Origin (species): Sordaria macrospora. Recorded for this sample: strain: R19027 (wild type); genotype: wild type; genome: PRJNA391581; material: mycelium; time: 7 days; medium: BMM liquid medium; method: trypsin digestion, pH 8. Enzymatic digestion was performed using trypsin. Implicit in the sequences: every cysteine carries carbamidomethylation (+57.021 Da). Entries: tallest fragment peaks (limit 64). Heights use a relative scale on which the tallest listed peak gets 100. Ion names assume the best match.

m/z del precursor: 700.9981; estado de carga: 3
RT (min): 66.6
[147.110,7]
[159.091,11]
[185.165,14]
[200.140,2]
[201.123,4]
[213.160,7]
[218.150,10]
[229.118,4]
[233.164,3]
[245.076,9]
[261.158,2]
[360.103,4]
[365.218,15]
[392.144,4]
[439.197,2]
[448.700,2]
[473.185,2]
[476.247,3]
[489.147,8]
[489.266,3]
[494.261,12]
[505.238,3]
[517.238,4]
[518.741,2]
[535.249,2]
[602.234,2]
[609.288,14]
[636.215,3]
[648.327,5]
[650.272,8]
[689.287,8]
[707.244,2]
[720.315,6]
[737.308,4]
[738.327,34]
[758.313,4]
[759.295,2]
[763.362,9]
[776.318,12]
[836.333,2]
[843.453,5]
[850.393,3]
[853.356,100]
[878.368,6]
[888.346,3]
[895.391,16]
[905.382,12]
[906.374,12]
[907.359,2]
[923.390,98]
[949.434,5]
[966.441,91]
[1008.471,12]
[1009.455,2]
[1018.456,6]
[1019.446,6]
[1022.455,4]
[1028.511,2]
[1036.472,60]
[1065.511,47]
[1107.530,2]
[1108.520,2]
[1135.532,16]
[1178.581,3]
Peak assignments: y1 = 147.110 | y2 = 218.150 | y3 = 365.218 | y4 = 494.261 | y5 = 609.288 | y6 = 738.327 | y7 = 853.356 | y8 = 966.441 | y9 = 1065.511 | y10 = 1178.581 | b4 = 517.238 | b6 = 689.287 | b7 = 776.318 | b8 = 923.390 | b9 = 1036.472 | b9^2+ = 518.741 | b10 = 1135.532 | y2-H2O = 200.140 | y2-NH3 = 201.123 | y4-H2O = 476.247 | y6-H2O = 720.315 | y7-NH3 = 836.333 | y17-NH3^2+ = 949.434 | b7-H2O = 758.313 | b7-NH3 = 759.295 | b8-H2O = 905.382 | b8-NH3 = 906.374 | b9-H2O = 1018.456 | b9-NH3 = 1019.446 | a8 = 895.391 | a9 = 1008.471 | IV-CO internal = 185.165 | IV internal = 213.160 | LD internal = 229.118 | FI-CO internal = 233.164 | DE internal = 245.076 | FI internal = 261.158 | DED internal = 360.103 | DEF internal = 392.144 | LDED internal = 473.185 | DEDE internal = 489.147 | imm. W = 159.091
Putative IDs:
1. WSDKGDSFIVLDEDEFAK (prob. 99%)
Chemical formula: C95H137N21O33
Calculated mass: 2099.9688 Da
Precursor mass error: +1.8 ppm
Explained intensity: 90%
Bond coverage: 13 of 17
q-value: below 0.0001
Protein match: HSF-type DNA-binding domain-containing protein (SMACR_06240, A0A8S8ZTQ3)
Species: Sordaria macrospora
Neutral mass: 2099.972 Da